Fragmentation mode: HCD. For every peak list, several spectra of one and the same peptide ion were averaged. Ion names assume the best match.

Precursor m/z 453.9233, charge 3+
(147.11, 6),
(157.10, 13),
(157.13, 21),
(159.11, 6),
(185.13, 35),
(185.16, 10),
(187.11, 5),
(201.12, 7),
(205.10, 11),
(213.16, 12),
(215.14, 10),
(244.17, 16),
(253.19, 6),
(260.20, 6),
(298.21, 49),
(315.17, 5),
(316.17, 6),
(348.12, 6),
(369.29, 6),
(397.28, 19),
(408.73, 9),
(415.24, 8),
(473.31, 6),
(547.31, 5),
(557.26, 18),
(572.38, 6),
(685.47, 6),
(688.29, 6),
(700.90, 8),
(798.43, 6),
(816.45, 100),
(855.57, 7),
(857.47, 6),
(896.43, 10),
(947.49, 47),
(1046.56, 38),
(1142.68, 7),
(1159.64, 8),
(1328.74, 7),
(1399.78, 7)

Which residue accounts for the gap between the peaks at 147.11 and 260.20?
A gap of 113.09 fits leucine or isoleucine (L/I), residue mass 113.08.

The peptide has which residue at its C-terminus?
Lysine (K).

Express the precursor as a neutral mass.
Evaluating 3 × (m/z − 1.00728) gives 1358.748 Da.

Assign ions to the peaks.
147.11	y1 +K
260.20	y2 +I
547.31	y5 +TAD
816.45	y8 +PTA
408.73	y8^2
185.13	b2 +AL
298.21	b3 +I
397.28	b4 +V
798.43	y8-H2O
157.13	a2
369.29	a4
185.16	internal IV-CO
213.16	internal IV
557.26	internal PTATAD

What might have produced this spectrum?
ALIVM[Oxidation]PTATADIK
Confidence in the match: high, 99%

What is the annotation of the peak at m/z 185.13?
m/z 185.13 corresponds to b2, i.e. the first 2 residues (AL), charge 1+.

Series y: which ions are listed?
y1, y2, y5 and y8.

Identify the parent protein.
L-threonine dehydratase biosynthetic IlvA (ilvA, P04968), residues 105 to 117.